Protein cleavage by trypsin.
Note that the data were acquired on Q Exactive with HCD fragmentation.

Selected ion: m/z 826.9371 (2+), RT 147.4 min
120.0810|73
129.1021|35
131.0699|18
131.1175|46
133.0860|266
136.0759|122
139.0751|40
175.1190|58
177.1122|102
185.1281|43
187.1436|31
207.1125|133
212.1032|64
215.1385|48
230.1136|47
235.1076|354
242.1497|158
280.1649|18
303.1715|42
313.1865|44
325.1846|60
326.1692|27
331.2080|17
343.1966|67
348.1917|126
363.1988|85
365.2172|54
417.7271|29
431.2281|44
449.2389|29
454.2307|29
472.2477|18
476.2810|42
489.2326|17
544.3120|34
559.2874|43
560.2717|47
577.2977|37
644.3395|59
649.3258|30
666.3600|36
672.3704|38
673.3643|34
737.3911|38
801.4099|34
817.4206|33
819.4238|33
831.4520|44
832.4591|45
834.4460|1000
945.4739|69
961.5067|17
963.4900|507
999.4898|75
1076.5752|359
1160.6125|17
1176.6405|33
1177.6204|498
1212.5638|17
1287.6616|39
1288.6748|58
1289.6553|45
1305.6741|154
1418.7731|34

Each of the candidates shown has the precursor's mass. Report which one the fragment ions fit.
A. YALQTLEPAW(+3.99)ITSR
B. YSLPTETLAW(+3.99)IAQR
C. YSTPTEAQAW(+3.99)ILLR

A, YALQTLEPAW(+3.99)ITSR. How many b and y ions match? 16 for A, 2 for B and 1 for C.

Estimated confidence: strong
Fragment matches:
m/z 136.0759: imm(Y)
m/z 175.1190: y1
m/z 185.1281: int(AL)
m/z 187.1436: int(TL-28)
m/z 207.1125: a2
m/z 212.1032: int(QT-18)
m/z 215.1385: int(TL)
m/z 230.1136: int(QT)
m/z 235.1076: b2
m/z 242.1497: int(LQ)
m/z 313.1865: int(ALQ)
m/z 325.1846: int(LQT-18)
m/z 343.1966: int(LQT)
m/z 348.1917: b3
m/z 363.1988: y3
m/z 417.7271: y7(2+)
m/z 476.2810: y4
m/z 559.2874: b5-18
m/z 560.2717: b5-17
m/z 577.2977: b5
m/z 644.3395: y11-18(2+)
m/z 649.3258: y5-17
m/z 666.3600: y5
m/z 672.3704: b6-18
m/z 737.3911: y6
m/z 801.4099: b7-18
m/z 817.4206: y7-17
m/z 819.4238: b7
m/z 834.4460: y7
m/z 945.4739: y8-18
m/z 963.4900: y8
m/z 1076.5752: y9
m/z 1177.6204: y10
m/z 1287.6616: y11-18
m/z 1288.6748: y11-18 13C
m/z 1305.6741: y11
m/z 1418.7731: y12